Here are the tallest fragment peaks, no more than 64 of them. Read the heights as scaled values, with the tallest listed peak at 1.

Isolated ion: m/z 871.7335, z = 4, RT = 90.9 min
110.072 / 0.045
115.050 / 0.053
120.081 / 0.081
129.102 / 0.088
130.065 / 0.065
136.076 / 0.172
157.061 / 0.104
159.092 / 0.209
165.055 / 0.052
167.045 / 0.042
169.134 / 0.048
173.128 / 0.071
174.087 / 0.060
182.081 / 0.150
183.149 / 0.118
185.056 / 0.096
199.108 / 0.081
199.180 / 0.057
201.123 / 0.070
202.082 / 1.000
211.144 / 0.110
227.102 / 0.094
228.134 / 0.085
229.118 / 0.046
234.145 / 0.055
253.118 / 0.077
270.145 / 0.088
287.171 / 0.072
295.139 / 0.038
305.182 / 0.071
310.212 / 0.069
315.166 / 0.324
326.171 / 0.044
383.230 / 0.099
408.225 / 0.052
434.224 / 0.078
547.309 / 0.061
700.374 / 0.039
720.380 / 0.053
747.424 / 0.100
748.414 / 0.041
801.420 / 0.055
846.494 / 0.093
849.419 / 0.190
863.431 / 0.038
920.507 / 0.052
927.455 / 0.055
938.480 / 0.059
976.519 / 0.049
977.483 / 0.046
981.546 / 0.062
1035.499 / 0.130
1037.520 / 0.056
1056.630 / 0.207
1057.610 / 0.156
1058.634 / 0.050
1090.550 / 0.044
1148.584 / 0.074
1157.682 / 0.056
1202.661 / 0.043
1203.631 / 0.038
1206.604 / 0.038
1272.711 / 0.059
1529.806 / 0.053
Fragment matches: 110.072: Imm-H, 129.102: y1-H2O, 173.128: internal SL-CO, 174.087: a2, 183.149: internal PL-CO, 185.056: b2-NH3, 199.108: internal PT, 201.123: internal SL, 202.082: b2, 211.144: internal PL, 228.134: internal NI, 229.118: internal LD, 234.145: y2, 287.171: a3, 305.182: y3, 310.212: internal PLV, 315.166: b3, 434.224: y4, 547.309: y5, 747.424: y7, 846.494: y8, 981.546: y27+++, 1056.630: y10, 1157.682: y11, 1272.711: y12, 1529.806: y14
Best candidate: SNIINPTILDHADLKPLVEQDTPIVSLIEASK
ID confidence: 90%
Mods: none; Elemental formula: C155H259N39O51; Theoretical neutral mass: 3482.8872 Da; Mass error: +5.1 ppm; Share of listed intensity explained: 53%; Bonds covered: 13 of 31; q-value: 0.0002; Measured neutral mass: 3482.905 Da; Residues whose order the peaks leave open: S1-N2, I4-N5, P6-V18, E19-Q20, P23-I24, S26-L27, S31-K32

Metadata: Organism of origin: Drosophila melanogaster. Proteins were subjected to digestion with trypsin. Fragmentation by HCD; spectra measured on Q Exactive.